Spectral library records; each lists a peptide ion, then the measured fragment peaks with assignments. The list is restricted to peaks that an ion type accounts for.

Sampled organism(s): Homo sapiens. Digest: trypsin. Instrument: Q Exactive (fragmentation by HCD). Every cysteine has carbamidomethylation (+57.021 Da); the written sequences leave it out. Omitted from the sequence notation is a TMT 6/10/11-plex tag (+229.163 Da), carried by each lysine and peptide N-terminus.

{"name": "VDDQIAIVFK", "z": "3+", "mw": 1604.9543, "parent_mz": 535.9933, "msms": [[101.0716,0.11,"imm(Q)"],[120.0812,0.63,"imm(F)"],[230.1706,0.51,"whole tag"],[329.2388,0.15,"b1+"],[376.2764,0.85,"y1+"],[523.3456,0.66,"y2+"],[559.2942,0.44,"b3+"],[622.4141,0.36,"y3+"],[687.3513,1.00,"b4+"],[735.4999,0.11,"y4+"],[800.4358,0.23,"b5+"],[871.4722,0.34,"b6+"]]}
P(correct): 99%

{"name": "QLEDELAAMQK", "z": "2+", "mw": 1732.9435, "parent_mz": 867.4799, "msms": [[230.1702,1.00,"whole tag"],[330.2350,0.13,"a1+"],[358.2288,0.35,"b1+"],[376.2756,0.51,"y1+"],[471.3128,0.13,"b2+"],[504.3352,0.17,"y2+"],[600.3568,0.12,"b3+"],[635.3763,0.18,"y3+"],[706.4107,0.17,"y4+"],[715.3817,0.31,"b4+"],[777.4494,0.15,"y5+"],[844.4250,0.25,"b5+"],[858.4738,0.08,"parent-H2O++"],[858.9692,0.10,"parent-NH3++"],[890.5366,0.08,"y6+"],[957.5106,0.18,"b6+"],[1019.5731,0.14,"y7+"],[1028.5472,0.21,"b7+"],[1099.5847,0.19,"b8+"],[1134.6100,0.08,"y8+"],[1230.6331,0.09,"b9+"],[1263.6423,0.07,"y9+"],[1376.7228,0.11,"y10+"]]}
P(correct): 99%